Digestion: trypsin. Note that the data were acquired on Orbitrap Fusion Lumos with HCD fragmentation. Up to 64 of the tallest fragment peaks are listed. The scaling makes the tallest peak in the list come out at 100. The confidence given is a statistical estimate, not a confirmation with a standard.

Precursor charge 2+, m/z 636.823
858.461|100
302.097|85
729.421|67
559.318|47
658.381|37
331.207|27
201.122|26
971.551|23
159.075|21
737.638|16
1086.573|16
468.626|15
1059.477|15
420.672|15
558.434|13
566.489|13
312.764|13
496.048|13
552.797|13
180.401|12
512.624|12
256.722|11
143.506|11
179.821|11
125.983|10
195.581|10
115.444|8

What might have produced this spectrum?
DADIEAVVEGVR, 99%

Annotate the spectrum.
m/z 331.207: y3
m/z 559.318: y5
m/z 658.381: y6
m/z 729.421: y7
m/z 858.461: y8
m/z 971.551: y9
m/z 1086.573: y10
m/z 302.097: b3
m/z 159.075: a2

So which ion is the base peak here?
The peak at m/z 858.461 comes from y8, that is, the last 8 residues (EAVVEGVR), charge 1+.

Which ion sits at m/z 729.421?
m/z 729.421 is due to y7, that is, the last 7 residues (AVVEGVR), charge 1+.

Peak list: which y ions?
y3, y5, y6, y7, y8, y9 and y10.

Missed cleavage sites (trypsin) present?
Missed cleavages: none.